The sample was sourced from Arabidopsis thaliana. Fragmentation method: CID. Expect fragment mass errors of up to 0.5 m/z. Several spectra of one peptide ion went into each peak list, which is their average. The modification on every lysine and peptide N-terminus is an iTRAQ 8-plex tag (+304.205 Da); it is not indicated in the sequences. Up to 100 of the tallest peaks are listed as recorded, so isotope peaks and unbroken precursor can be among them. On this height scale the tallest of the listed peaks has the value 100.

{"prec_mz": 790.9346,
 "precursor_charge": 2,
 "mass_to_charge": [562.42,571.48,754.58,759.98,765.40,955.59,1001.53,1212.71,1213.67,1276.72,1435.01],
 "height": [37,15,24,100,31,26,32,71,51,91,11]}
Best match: GAESDVM(ox)GLLLR (60%)
Peak assignments: y5 at 571.48 | b3 at 562.42